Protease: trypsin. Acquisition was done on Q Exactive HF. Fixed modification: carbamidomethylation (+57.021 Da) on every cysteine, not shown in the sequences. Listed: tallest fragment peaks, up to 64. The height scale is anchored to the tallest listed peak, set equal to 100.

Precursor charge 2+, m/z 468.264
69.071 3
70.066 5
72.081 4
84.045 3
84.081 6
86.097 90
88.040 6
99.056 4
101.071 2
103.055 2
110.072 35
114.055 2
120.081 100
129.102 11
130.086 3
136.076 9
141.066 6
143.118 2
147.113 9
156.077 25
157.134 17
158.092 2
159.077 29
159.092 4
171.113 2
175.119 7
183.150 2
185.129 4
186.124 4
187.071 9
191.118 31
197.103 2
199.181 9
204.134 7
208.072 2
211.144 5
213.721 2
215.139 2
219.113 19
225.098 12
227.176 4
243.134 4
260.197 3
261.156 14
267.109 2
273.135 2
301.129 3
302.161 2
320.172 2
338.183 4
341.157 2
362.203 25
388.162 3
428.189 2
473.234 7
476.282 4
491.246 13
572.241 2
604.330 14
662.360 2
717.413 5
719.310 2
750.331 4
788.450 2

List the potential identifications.
FAIIETGGK
Probability: 99%
Next best: none close

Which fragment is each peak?
120.081 (immonium F), 86.097 (immonium L/I), 191.118 (a2), 159.077 (int TG), 362.203 (y4), 219.113 (b2), 157.134 (int AI-CO), 261.156 (y3), 604.330 (y6), 491.246 (y5), 129.102 (y1-H2O), 199.181 (int II-CO), 147.113 (y1), 204.134 (y2), 473.234 (y5-H2O), 84.081 (immonium K-NH3), 141.066 (int TG-H2O), 717.413 (y7), 227.176 (int II), 186.124 (y2-H2O), 243.134 (int IE), 185.129 (int AI), 130.086 (y1-NH3), 84.045 (immonium E-H2O), 215.139 (int IE-CO), 788.450 (y8)

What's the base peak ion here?
Identity of m/z 120.081: immonium F - the immonium ion of phenylalanine.

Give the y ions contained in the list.
y1, y2, y3, y4, y5, y6, y7 and y8.

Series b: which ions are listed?
b2.

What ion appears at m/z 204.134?
The peak at m/z 204.134 belongs to y2, i.e. the last 2 residues (GK), charge 1+.